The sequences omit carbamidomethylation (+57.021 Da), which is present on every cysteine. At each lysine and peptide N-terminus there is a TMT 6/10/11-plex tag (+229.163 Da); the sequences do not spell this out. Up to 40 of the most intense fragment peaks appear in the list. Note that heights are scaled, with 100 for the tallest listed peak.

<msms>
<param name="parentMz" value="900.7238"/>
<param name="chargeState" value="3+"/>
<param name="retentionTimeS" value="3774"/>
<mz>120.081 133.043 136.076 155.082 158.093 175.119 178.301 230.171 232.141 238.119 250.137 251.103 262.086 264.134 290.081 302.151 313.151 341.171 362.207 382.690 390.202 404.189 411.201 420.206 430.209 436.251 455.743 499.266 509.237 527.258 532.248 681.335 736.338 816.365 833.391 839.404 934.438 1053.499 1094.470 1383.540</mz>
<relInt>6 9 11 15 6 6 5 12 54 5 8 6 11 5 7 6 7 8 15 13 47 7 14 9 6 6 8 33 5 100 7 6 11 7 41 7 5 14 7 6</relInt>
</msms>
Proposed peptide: CHPGTGVDYTCECTPGFQGDGR 99%
Error: +4.8 ppm | Intensity explained: 92% | Bond coverage: 14 of 21 | Neutral mass: 2699.150 Da | Stretches of unproven order: P3-G4, T5-G6, V7-D8, Y9-T10, C11-E12, G16-F17, G19-D20
What each peak is: 120.081 (immonium F), 133.043 (immonium C(cam)), 136.076 (immonium Y), 155.082 (internal-PG), 158.093 (y1-NH3), 175.119 (y1), 230.171 (whole tag), 232.141 (y2), 262.086 (internal-TC), 264.134 (b2²⁺), 290.081 (internal-CE), 302.151 (internal-PGF), 313.151 (internal-PGTG), 341.171 (b4²⁺), 362.207 (a1), 382.690 (b5-H2O²⁺), 390.202 (b1), 404.189 (y4), 411.201 (b6-H2O²⁺), 420.206 (b6²⁺), 430.209 (internal-PGFQ), 499.266 (a2), 527.258 (b2), 532.248 (y5), 681.335 (b4), 736.338 (y7), 816.365 (y8-NH3), 833.391 (y8), 839.404 (b6), 934.438 (y9), 1053.499 (b8), 1094.470 (y10), 1383.540 (y12)

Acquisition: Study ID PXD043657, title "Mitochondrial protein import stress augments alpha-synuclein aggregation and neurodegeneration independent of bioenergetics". The biological material was derived from Mus musculus. Recorded for this sample: material: spinal cord, Triton X-100 insoluble fraction; extract: 0.5% Triton X-100 insoluble fraction. Proteolysis was carried out with trypsin. The peptides were measured on Orbitrap Fusion Lumos.